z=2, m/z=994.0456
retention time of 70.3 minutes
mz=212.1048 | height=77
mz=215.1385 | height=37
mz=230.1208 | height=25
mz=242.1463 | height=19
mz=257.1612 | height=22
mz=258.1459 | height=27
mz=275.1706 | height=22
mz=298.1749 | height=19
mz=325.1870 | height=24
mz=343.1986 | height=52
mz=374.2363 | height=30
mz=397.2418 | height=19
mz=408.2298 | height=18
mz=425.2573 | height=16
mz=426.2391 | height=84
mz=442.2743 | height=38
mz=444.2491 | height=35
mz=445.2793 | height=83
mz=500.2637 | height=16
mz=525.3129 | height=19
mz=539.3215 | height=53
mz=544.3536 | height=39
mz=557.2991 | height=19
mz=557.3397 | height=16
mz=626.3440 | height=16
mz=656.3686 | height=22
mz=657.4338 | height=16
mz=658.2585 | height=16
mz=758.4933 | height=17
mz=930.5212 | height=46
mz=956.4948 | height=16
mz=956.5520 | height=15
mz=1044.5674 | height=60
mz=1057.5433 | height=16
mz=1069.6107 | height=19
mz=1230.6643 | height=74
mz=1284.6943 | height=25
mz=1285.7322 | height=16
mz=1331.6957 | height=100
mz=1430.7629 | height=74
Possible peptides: {"TIQTLVTWNGDTLVAVQK": "99%"}
Mods: none | Formula: C89H147N23O28 | Calculated monoisotopic mass: 1986.0786 Da | Error: -1.0 ppm | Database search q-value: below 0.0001 | Order not fixed by the main ion series: T1-I2, G10-T12, Q17-K18
Peak assignments:
mz=212.1048 | height=77 | annotation=unassigned
mz=215.1385 | height=37 | annotation=b2
mz=230.1208 | height=25 | annotation=unassigned
mz=242.1463 | height=19 | annotation=unassigned
mz=257.1612 | height=22 | annotation=y2-H2O
mz=258.1459 | height=27 | annotation=y2-NH3
mz=275.1706 | height=22 | annotation=y2
mz=298.1749 | height=19 | annotation=unassigned
mz=325.1870 | height=24 | annotation=b3-H2O
mz=343.1986 | height=52 | annotation=b3
mz=374.2363 | height=30 | annotation=y3
mz=397.2418 | height=19 | annotation=unassigned
mz=408.2298 | height=18 | annotation=unassigned
mz=425.2573 | height=16 | annotation=unassigned
mz=426.2391 | height=84 | annotation=b4-H2O
mz=442.2743 | height=38 | annotation=unassigned
mz=444.2491 | height=35 | annotation=b4
mz=445.2793 | height=83 | annotation=y4
mz=500.2637 | height=16 | annotation=unassigned
mz=525.3129 | height=19 | annotation=unassigned
mz=539.3215 | height=53 | annotation=b5-H2O
mz=544.3536 | height=39 | annotation=y5
mz=557.2991 | height=19 | annotation=unassigned
mz=557.3397 | height=16 | annotation=b5
mz=626.3440 | height=16 | annotation=unassigned
mz=656.3686 | height=22 | annotation=unassigned
mz=657.4338 | height=16 | annotation=y6
mz=658.2585 | height=16 | annotation=unassigned
mz=758.4933 | height=17 | annotation=unassigned
mz=930.5212 | height=46 | annotation=y9
mz=956.4948 | height=16 | annotation=unassigned
mz=956.5520 | height=15 | annotation=unassigned
mz=1044.5674 | height=60 | annotation=y10
mz=1057.5433 | height=16 | annotation=unassigned
mz=1069.6107 | height=19 | annotation=unassigned
mz=1230.6643 | height=74 | annotation=y11
mz=1284.6943 | height=25 | annotation=unassigned
mz=1285.7322 | height=16 | annotation=unassigned
mz=1331.6957 | height=100 | annotation=y12
mz=1430.7629 | height=74 | annotation=y13

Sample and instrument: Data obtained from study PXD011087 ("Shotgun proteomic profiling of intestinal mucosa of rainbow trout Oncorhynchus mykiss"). This sample is of Oncorhynchus mykiss origin. Sample conditions: material: posterior intestinal mucosa; treatment: Yersinia ruckeri biotype 2 (A7959-11) bath exposure; time: 3 days post exposure; extract: FASP tryptic digest. Protein digestion was performed with trypsin. Measured on TripleTOF 5600.